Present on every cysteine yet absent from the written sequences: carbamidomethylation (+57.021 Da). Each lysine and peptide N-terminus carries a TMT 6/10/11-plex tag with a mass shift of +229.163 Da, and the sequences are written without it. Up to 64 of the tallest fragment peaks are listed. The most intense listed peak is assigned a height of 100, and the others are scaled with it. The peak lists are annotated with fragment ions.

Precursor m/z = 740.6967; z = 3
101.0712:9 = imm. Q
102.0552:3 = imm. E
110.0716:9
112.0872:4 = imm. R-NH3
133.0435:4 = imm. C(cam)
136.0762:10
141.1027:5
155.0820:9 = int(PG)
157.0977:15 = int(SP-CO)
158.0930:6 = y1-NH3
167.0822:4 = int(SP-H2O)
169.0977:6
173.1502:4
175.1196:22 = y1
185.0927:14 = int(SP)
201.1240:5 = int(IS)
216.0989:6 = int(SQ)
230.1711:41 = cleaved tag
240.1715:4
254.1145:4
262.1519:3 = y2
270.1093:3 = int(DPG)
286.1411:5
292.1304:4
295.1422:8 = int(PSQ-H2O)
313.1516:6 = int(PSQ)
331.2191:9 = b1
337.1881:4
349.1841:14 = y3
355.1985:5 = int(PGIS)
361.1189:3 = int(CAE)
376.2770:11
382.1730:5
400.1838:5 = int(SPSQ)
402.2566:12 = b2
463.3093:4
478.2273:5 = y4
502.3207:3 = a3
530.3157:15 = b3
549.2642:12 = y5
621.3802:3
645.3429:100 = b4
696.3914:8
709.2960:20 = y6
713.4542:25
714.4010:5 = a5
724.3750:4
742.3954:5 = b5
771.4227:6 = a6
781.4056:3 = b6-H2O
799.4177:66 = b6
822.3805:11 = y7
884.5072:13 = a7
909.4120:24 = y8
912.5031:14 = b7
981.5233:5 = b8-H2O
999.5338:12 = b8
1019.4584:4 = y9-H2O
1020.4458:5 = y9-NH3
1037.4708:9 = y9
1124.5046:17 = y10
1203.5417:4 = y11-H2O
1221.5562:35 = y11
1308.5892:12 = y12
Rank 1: TAQDPGISPSQSLCAESSR, high
Mods: only the fixed ones
Calculated monoisotopic mass: 2219.0691 Da
Matched intensity: 84%
Taxon: Homo sapiens
Precursor neutral mass: 2219.068 Da

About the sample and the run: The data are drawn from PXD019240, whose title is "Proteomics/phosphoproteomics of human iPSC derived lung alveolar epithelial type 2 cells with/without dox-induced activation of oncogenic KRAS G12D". Taxonomy: Homo sapiens. Enzymatic digestion was performed using trypsin. Data were collected on Q Exactive HF-X. Multiply charged fragments may be listed at their singly charged m/z, since the data were charge-deconvoluted.